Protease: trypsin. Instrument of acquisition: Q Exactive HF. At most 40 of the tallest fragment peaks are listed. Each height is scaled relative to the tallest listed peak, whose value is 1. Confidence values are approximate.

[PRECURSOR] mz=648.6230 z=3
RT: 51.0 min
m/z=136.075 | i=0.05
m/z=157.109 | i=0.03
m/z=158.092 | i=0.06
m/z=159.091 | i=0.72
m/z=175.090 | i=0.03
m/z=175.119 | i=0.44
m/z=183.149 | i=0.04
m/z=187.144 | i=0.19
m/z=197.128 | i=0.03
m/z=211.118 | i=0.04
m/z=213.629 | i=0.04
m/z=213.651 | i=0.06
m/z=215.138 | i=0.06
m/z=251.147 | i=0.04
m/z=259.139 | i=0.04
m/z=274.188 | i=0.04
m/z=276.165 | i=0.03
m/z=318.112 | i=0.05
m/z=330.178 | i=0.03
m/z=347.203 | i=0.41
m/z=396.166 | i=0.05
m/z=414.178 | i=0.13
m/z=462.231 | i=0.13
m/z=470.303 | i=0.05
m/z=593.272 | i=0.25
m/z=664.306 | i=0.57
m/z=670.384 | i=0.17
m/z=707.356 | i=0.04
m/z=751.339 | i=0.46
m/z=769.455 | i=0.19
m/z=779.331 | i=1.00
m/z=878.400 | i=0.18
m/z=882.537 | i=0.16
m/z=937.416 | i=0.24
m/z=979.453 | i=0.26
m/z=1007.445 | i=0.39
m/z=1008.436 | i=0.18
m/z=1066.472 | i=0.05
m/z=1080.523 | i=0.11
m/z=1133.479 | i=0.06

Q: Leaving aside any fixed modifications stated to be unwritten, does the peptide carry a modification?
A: Nope.

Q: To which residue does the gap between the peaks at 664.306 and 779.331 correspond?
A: The difference is 115.025, which corresponds to aspartate (D), residue mass 115.027.

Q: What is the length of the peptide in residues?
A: The peptide has 17 residues.

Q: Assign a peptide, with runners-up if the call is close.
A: {"ARGYTDDVEWSAMDATR": "firm, 99%"}

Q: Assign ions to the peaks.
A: b7+ at 779.331; imm W at 159.091; b6+ at 664.306; y7+ at 751.339; y1+ at 175.119; y3+ at 347.203; b9+ at 1007.445; a9+ at 979.453; y5+ at 593.272; y8+ at 937.416; b8+ at 878.400; y4+ at 462.231; y1-NH3+ at 158.092; y9+ at 1066.472; imm Y at 136.075; internal AMD at 318.112; b2-NH3+ at 211.118; y2-NH3+ at 259.139; y2+ at 276.165; y1-H2O+ at 157.109; y3-NH3+ at 330.178

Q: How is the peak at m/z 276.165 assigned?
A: mz=276.165; ion=y2+; description=the last 2 residues (TR), charge 1+

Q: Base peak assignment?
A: The identity of the m/z 779.331 peak is b7+: the first 7 residues (ARGYTDD), charge 1+.

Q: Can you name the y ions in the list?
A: y1, y2, y3, y4, y5, y7, y8 and y9.